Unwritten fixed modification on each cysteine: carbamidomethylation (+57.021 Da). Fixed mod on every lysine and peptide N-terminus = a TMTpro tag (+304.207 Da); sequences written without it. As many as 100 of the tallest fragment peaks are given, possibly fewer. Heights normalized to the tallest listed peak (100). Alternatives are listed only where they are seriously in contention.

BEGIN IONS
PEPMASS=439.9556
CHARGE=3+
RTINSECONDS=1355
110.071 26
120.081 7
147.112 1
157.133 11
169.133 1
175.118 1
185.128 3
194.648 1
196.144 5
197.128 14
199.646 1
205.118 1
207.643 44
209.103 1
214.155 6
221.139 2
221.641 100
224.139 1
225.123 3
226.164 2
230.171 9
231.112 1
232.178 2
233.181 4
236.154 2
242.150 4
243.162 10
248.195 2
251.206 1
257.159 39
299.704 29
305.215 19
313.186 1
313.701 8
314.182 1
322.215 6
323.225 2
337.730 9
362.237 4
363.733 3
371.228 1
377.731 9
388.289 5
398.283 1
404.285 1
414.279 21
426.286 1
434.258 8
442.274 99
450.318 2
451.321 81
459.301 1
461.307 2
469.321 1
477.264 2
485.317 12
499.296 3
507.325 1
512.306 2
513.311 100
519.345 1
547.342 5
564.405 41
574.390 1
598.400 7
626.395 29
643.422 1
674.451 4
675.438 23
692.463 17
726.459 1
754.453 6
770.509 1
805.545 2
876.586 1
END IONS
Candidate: AHLGALK
Probability correct: 45%
Alternatives: HAIGAIK (confidence 20%); AHIGAIK (confidence 10%)
Peak annotations (best match):
* 110.071 = imm. H
* 157.133 = internal AL-CO
* 185.128 = internal AL
* 226.164 = y1++
* 242.150 = internal LGA
* 257.159 = b2++
* 305.215 = whole tag
* 313.701 = b3++
* 377.731 = b5++
* 451.321 = y1
* 485.317 = a2
* 513.311 = b2
* 564.405 = y2
* 598.400 = a3
* 626.395 = b3
* 674.451 = y4-H2O
* 675.438 = y4-NH3
* 692.463 = y4
* 726.459 = a5
* 754.453 = b5
* 805.545 = y5

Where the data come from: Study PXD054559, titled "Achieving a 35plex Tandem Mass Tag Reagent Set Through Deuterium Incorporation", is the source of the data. Source species: Homo sapiens. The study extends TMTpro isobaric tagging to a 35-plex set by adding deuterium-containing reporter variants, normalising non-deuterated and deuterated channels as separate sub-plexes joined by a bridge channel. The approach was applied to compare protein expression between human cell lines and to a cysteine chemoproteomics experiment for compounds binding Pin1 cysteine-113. Sample conditions: material: cells. Protease for the digest: trypsin. MS2 fragmentation method: HCD.